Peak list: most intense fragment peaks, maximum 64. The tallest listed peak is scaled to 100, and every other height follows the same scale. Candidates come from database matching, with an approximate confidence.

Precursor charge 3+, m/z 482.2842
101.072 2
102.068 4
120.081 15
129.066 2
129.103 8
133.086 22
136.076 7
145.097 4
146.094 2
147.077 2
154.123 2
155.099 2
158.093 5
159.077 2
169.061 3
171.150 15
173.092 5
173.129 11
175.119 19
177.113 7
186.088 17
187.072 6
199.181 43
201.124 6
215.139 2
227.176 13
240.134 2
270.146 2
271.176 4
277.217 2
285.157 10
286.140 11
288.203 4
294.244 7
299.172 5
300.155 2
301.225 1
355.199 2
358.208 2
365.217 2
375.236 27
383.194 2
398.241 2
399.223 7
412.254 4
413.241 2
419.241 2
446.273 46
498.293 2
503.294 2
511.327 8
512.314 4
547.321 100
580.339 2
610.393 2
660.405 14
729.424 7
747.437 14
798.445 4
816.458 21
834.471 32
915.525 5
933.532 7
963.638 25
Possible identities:
1. LIGQ[+0.9840]VVSSLTASLR, good, 85%
2. LIGQVVSSLTASLR picked at isotope +1, speculative, 10%
PTMs: deamidation on Q4
Formula: C63H113N17O21
Precursor mass error: +0.7 ppm
Bond coverage: 11 of 13
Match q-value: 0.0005
Taxon: Trypanosoma brucei
Peak annotations under the best match: 145.097 internal TA-28; 158.093 y1-17; 159.077 internal AS; 173.092 internal TA; 173.129 internal SL-28; 175.119 y1; 187.072 internal GQ[+0.9840]; 199.181 a2; 201.124 internal SL; 215.139 internal LT; 227.176 b2; 271.176 y2-17; 286.140 internal GQ[+0.9840]V; 288.203 y2; 300.155 internal IGQ[+0.9840]; 358.208 y3-17; 365.217 y7-18^2; 375.236 y3; 399.223 internal IGQ[+0.9840]V; 413.241 b4; 446.273 y4; 512.314 b5; 547.321 y5; 660.405 y6; 729.424 y7-18; 747.437 y7; 816.458 y8-18; 834.471 y8; 915.525 y9-18; 933.532 y9

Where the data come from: Source species: Trypanosoma brucei. Enzymatic digestion was performed using trypsin. The experiment used Q Exactive as its mass spectrometer. Multiply charged fragments may be listed at their singly charged m/z, since the data were charge-deconvoluted.